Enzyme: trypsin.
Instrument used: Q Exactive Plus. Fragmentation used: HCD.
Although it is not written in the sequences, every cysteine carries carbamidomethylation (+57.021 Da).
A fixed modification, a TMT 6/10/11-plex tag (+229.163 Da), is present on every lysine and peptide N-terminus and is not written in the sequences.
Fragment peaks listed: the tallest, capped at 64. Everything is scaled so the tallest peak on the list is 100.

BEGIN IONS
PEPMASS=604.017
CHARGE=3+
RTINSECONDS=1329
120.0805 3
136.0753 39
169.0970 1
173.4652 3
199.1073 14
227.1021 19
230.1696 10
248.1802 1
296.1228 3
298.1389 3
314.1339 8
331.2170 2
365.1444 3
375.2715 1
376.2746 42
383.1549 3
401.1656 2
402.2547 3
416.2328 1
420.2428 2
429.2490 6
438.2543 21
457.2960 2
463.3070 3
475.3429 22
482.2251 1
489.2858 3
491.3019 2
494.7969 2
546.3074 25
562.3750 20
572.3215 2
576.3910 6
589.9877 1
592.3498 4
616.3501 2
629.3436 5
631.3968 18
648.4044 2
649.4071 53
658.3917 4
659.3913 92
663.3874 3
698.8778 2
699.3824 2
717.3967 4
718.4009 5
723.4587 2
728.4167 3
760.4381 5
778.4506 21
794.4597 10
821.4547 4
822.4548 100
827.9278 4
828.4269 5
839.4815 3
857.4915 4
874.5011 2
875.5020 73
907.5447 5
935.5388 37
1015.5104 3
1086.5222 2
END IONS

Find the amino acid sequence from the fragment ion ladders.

The neutral mass calculated from the precursor m/z 604.017 and charge 3+ is 1809.029 Da.

y-ion ladder, read starting at the C-terminus, from H2O plus a proton (19.018):
y1 376.2746: +357.2568 = K(+229.16)
y2 475.3429: +99.0683 = V
y3 562.3750: +87.0321 = S
y4 649.4071: +87.0321 = S
y5 778.4506: +129.0435 = E
y6 875.5020: +97.0514 = P
Final y -> MH+: 934.53 = a gap of unknown composition

Beginning at a proton (1.007), read the b ions from the N-terminus:
b1 331.2170: +330.2097 = T with the terminal +229.16
b2 402.2547: +71.0377 = A
b3 489.2858: +87.0311 = S
b4 546.3074: +57.0216 = G
b5 659.3913: +113.0839 = L/I
b6 822.4548: +163.0635 = Y
b7 935.5388: +113.0840 = L/I

Result: TASGIYLPESSVK, 1809.029 Da (calculated). The masses do not tell L from I, so that choice is not read from the ladders.

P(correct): 99%
What each peak is: imm(Y) = 136.0753, int. PE-CO = 199.1073, int. PE = 227.1021, whole tag = 230.1696, int. PES-H2O = 296.1228, int. PES = 314.1339, b1+ = 331.2170, y1+ = 376.2746, int. PESS = 401.1656, b2+ = 402.2547, y6-H2O++ = 429.2490, y6++ = 438.2543, y2+ = 475.3429, b3+ = 489.2858, y7++ = 494.7969, b4+ = 546.3074, y3+ = 562.3750, y4-H2O+ = 631.3968, y4+ = 649.4071, b5+ = 659.3913, y5-H2O+ = 760.4381, y5+ = 778.4506, a6+ = 794.4597, b6+ = 822.4548, y6-H2O+ = 857.4915, y6+ = 875.5020, a7+ = 907.5447, b7+ = 935.5388